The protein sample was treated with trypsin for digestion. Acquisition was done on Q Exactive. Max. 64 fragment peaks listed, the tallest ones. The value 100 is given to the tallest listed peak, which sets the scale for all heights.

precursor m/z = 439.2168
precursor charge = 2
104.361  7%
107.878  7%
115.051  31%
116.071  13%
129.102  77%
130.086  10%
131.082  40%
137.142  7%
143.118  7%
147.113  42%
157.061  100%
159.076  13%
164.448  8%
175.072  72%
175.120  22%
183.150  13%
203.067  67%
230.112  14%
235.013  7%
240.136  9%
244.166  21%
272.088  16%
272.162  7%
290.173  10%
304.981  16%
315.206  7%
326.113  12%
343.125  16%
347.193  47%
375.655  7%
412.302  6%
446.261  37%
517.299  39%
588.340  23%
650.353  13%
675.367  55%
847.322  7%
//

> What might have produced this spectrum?
SDSAAVGE[Methyl]K 90%

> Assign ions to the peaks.
129.102  y1-H2O
175.072  a2
203.067  b2
675.367  y7
347.193  y3
147.113  y1
131.082  int. SA-CO
517.299  y5
446.261  y4
588.340  y6
343.125  b4-H2O
272.088  b3-H2O
230.112  int. SAA
159.076  int. SA
130.086  y1-NH3
290.173  y2
272.162  y2-H2O

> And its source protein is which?
ATP-dependent helicase/deoxyribonuclease subunit B (addB, P23477), residues 1075 to 1083.